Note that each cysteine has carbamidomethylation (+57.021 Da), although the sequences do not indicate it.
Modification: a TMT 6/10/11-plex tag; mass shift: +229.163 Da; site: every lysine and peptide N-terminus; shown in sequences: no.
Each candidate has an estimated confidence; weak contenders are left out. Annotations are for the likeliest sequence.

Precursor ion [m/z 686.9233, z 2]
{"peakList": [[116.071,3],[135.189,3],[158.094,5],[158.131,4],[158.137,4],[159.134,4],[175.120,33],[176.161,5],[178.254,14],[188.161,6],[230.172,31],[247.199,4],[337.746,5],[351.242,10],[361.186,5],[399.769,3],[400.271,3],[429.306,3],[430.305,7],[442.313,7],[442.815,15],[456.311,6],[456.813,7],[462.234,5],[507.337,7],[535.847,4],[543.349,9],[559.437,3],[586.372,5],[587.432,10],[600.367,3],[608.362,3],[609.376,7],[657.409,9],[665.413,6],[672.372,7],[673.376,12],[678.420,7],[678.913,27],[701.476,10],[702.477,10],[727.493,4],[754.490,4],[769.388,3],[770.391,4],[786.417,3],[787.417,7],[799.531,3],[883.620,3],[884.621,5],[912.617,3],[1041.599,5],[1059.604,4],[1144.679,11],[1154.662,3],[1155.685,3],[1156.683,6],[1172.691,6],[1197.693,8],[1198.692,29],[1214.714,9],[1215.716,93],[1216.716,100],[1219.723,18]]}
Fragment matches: y_1+ +R = 175.120, y_3+ +GE = 361.186, y_4+ +T = 462.234, y_6+ +PI = 672.372, y_7+ +N = 786.417, b_1+ +K = 587.432, b_2+ +N = 701.476, b_4++ +PI = 456.311, y_1-NH3+ = 158.094, y_7-NH3+ = 769.388, a_1+ = 559.437, intact tag = 230.172
ID: KNPITGER
Conf.: 90%
Runners-up: none
Chemical formula: C54[13C]8H107N15[15N]2O17
Error: +5.9 ppm
Source protein: Adenylosuccinate lyase (Dhaf_1473, B8FP00)
Taxon: Desulfitobacterium hafniense
Residues whose order the peaks leave open: P3-I4, G6-E7

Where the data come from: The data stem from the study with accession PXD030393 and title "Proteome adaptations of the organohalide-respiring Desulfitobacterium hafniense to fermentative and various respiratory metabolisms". Species: Desulfitobacterium hafniense DCB-2. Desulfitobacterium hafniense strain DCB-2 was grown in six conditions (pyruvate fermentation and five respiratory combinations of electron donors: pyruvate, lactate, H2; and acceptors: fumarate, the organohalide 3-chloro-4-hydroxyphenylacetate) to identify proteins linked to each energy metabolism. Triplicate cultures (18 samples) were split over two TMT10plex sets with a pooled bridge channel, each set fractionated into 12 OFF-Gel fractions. Recorded for this sample: strain: DCB-2; material: cells; extract: OFF-Gel peptide fraction; fraction: 12. Proteolytic enzyme: trypsin. The spectra come from Orbitrap Fusion Lumos, and fragmentation was by HCD.